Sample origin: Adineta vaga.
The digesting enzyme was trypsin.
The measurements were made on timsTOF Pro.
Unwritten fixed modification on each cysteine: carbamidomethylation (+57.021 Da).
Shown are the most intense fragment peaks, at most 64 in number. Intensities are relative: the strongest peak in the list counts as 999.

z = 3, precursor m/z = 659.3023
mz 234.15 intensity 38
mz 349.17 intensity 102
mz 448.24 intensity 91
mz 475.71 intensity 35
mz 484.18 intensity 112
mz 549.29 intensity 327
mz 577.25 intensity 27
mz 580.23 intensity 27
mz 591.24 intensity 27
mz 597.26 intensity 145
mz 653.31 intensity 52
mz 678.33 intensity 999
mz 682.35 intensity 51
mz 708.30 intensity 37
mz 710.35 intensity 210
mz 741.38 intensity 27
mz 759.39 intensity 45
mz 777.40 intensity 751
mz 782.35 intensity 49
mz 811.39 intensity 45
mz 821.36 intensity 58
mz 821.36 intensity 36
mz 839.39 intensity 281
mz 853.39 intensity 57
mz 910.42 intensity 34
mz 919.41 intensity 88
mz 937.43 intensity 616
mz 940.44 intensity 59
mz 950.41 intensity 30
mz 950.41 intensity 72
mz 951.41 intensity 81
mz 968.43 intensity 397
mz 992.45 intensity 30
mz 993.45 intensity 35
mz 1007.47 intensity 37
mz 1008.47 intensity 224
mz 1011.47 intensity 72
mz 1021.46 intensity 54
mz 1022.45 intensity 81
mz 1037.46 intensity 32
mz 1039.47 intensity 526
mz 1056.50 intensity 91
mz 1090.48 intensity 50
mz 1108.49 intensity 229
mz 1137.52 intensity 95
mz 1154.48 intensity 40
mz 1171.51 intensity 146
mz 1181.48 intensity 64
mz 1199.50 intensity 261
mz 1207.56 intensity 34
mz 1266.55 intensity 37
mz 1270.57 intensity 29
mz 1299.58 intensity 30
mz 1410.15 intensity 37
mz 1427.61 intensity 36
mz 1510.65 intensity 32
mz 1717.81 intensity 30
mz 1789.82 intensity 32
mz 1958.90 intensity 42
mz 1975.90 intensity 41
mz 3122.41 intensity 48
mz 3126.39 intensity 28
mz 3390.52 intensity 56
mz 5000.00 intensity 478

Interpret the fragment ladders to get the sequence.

The neutral mass calculated from the precursor m/z 659.3023 and charge 3+ is 1974.885 Da.

y series, reading in from the C-terminus, initial value water plus a proton (19.018):
y2 234.15: +215.13 = possibly K + S (order not shown)
y3 349.17: +115.02 = D
y4 448.24: +99.07 = V
y5 549.29: +101.05 = T
y7 777.40: +228.11 = possibly D + L/I, or E + V, or M + P (order not shown)
y8 937.43: +160.03 = C(+57.02)
y9 1008.47: +71.04 = A
y10 1137.52: +129.05 = E
y11 1266.55: +129.03 = E
y ion 1789.82: +523.27 = residues not identified by this step
Intact peptide (MH+) less the final y ion: 186.07 = W

The b-ion series, read from the N-terminus, with a start of 1.007 (one proton):
b ion 484.18: +483.17 = residues not identified by this step
b ion 597.26: +113.08 = L/I
b ion 710.35: +113.09 = L/I
b ion 839.39: +129.04 = E
b ion 968.43: +129.04 = E
b ion 1039.47: +71.04 = A
b ion 1199.50: +160.03 = C(+57.02)
b ion 1427.61: +228.11 = possibly D + L/I, or E + V, or M + P (order not shown)

Between the cleavages of b 484.18 and y 1789.82, by the precursor mass: 297.10 = possibly C(+57.02) + H (order not shown)

Together the steps give W[gap 297.10]LLEEAC[gap 228.11]TVD[gap 215.13], with each open stretch written as its mass. Leu and Ile weigh the same, so both are written L.

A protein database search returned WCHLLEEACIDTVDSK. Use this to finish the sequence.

- C(+57.02)H: calculated 297.090, observed 297.10
- ID: calculated 228.111, observed 228.11
- SK: calculated 215.127, observed 215.13
Calculated mass 1974.882 Da; observed 1974.885 Da.

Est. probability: 99%
Interpreted peaks: 234.15 -> y_2, 349.17 -> y_3, 448.24 -> y_4, 475.71 -> b_7-H2O++, 484.18 -> b_3, 549.29 -> y_5, 591.24 -> b_9-H2O++, 597.26 -> b_4, 682.35 -> a_5, 710.35 -> b_5, 759.39 -> y_7-H2O, 777.40 -> y_7, 811.39 -> a_6, 839.39 -> b_6, 919.41 -> y_8-H2O, 937.43 -> y_8, 940.44 -> a_7, 968.43 -> b_7, 1008.47 -> y_9, 1011.47 -> a_8, 1021.46 -> b_8-H2O, 1039.47 -> b_8, 1137.52 -> y_10, 1171.51 -> a_9, 1181.48 -> b_9-H2O, 1199.50 -> b_9, 1266.55 -> y_11, 1427.61 -> b_11, 1510.65 -> b_12-H2O, 1789.82 -> y_15, 1975.90 -> parent